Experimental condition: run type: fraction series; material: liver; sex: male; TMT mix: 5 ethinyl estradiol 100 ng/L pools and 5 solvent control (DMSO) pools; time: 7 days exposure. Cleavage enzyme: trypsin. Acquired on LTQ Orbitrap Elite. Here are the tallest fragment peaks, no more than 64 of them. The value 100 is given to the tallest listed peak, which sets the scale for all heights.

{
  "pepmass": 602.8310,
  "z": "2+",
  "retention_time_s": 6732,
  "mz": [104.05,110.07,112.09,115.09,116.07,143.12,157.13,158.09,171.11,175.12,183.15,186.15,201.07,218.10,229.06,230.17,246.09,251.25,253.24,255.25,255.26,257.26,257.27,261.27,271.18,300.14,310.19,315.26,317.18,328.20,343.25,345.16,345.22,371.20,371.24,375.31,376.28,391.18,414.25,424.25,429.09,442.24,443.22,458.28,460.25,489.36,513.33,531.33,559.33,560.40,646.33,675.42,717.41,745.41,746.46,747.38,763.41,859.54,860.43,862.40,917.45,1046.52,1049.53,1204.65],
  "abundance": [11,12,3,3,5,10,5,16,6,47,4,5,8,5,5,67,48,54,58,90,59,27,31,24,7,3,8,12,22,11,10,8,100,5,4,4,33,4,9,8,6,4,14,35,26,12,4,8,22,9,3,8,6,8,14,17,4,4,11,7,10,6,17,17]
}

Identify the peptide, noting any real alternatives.
[+229.1629]-IDTWN[+0.9840]GLR - secure

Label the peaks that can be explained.
112.09 -> imm(R-NH3), 158.09 -> y1-NH3, 175.12 -> y1, 230.17 -> intact tag, 271.18 -> y2-NH3, 315.26 -> a1, 328.20 -> y3-NH3, 343.25 -> b1, 345.22 -> y3, 442.24 -> y4-H2O, 443.22 -> y4-NH3, 458.28 -> b2, 460.25 -> y4, 531.33 -> a3, 559.33 -> b3, 646.33 -> y5, 717.41 -> a4, 745.41 -> b4, 747.38 -> y6, 860.43 -> b5, 862.40 -> y7, 917.45 -> b6, 1204.65 -> precursor

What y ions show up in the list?
y1, y3, y4, y5, y6 and y7.